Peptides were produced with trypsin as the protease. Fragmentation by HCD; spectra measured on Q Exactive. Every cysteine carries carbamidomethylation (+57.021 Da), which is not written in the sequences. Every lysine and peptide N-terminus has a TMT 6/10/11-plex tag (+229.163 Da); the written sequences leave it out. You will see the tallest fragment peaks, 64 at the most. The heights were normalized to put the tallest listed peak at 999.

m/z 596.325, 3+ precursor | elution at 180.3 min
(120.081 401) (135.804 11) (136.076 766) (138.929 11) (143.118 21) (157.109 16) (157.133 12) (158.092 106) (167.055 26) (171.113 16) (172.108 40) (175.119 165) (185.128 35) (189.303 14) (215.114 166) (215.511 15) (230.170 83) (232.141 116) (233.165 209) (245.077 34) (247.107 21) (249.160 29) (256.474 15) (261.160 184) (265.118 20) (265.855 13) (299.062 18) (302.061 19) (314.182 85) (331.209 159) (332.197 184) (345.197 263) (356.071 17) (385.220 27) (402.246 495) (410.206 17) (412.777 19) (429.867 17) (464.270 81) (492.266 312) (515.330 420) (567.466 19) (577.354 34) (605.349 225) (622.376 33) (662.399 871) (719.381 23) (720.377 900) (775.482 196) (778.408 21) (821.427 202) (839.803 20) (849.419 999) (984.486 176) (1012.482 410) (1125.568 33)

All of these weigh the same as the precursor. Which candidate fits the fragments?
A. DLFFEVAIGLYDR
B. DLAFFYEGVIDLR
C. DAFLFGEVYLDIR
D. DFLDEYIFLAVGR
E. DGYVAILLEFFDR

D fits best. Matched fragment ions of the b and y series: 3 for A, 2 for B, 2 for C, 14 for D and 2 for E.

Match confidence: firm, 99%
Peak annotations: 175.119 [y(1)], 232.141 [y(2)], 331.209 [y(3)], 402.246 [y(4)], 515.330 [y(5)], 662.399 [y(6)], 775.482 [y(7)], 345.197 [b(1)], 492.266 [b(2)], 605.349 [b(3)], 720.377 [b(4)], 849.419 [b(5)], 1012.482 [b(6)], 1125.568 [b(7)], 157.109 [y(1)-H2O], 158.092 [y(1)-NH3], 215.114 [y(2)-NH3], 314.182 [y(3)-NH3], 385.220 [y(4)-NH3], 464.270 [a(2)], 577.354 [a(3)], 821.427 [a(5)], 984.486 [a(6)], 143.118 [internal-AV-CO], 157.133 [internal-LA-CO], 171.113 [internal-AV], 185.128 [internal-LA], 233.165 [internal-FL-CO], 245.077 [internal-DE], 261.160 [internal-FL], 332.197 [internal-FLA], 120.081 [imm(F)], 136.076 [imm(Y)], 230.170 [cleaved tag]